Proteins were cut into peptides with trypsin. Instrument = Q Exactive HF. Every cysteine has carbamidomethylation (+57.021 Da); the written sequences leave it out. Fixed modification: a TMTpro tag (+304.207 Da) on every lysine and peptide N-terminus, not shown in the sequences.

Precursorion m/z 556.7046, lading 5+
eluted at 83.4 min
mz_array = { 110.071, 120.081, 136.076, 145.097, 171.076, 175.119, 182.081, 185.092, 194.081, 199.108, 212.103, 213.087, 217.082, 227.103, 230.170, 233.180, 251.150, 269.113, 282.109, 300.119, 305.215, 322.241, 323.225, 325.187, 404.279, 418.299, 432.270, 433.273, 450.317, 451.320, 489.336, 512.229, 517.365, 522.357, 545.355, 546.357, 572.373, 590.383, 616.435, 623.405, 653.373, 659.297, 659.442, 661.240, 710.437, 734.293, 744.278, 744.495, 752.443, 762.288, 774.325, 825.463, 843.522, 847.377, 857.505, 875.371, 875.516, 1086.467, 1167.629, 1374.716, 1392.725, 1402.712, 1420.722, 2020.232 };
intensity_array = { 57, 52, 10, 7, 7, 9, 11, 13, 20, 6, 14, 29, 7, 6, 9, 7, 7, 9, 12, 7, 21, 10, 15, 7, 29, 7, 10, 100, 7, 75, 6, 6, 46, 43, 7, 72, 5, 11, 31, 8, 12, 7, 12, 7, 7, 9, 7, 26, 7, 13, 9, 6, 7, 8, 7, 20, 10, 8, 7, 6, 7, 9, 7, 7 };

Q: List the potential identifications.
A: QLLTDFCTHLPNLPDSTAK, secure, 99%

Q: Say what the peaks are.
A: 433.273 = b1, 451.320 = y1, 546.357 = b2, 110.071 = imm(H), 120.081 = imm(F), 522.357 = y2, 213.087 = internal PD, 305.215 = whole tag, 212.103 = internal PN, 185.092 = internal PD-CO, 282.109 = internal PDS-H2O, 659.442 = b3, 875.516 = b5, 1402.712 = b9-H2O, 623.405 = y3, 325.187 = internal LPN, 710.437 = y4, 857.505 = b5-H2O, 1420.722 = b9, 1392.725 = a9, 217.082 = internal TD, 251.150 = internal HL, 300.119 = internal PDS, 825.463 = y5, 512.229 = internal CTHL

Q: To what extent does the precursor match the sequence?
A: m/z calculated: 556.7047. Resulting error: -0.2 ppm.

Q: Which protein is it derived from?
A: COP9 signalosome complex subunit 4 (Cops4, Q68FS2), residues 64 to 82.

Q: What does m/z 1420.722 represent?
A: m/z 1420.722: b9, the first 9 residues (QLLTDFCTH), charge 1+.